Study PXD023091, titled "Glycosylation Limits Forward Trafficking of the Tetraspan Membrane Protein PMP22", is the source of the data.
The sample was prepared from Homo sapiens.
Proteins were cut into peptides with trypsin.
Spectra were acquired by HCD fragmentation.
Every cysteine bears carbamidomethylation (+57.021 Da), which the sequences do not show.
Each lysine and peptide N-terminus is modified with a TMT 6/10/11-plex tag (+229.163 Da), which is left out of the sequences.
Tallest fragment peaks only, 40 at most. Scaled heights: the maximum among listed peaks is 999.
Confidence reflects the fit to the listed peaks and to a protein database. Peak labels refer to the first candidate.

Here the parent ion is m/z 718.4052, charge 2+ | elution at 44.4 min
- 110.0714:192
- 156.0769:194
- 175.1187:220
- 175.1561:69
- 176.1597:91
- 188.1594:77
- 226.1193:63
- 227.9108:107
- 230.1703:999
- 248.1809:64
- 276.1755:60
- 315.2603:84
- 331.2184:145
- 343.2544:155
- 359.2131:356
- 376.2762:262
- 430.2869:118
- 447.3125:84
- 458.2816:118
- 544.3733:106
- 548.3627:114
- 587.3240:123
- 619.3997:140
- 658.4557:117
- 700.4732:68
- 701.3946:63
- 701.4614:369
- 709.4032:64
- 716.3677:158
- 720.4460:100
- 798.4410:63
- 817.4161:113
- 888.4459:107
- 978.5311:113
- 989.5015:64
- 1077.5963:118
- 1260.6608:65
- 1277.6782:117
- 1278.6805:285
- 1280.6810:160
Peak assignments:
cleaved tag 230.1703
a1 331.2184
b1 359.2131
y1 376.2762
a2 430.2869
y2 447.3125
b2 458.2816
y3 548.3627
b3 587.3240
y4 619.3997
parent-18^2 709.4032
b4 716.3677
y5 720.4460
b5 817.4161
b6 888.4459
y7 978.5311
b7 989.5015
y8 1077.5963
Best candidate: EVEETATAK, 99%
Precursor error: -0.9 ppm | Bonds covered: 8 of 8 | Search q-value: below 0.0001 | Precursor neutral mass: 1434.796 Da | Order taken from the database: none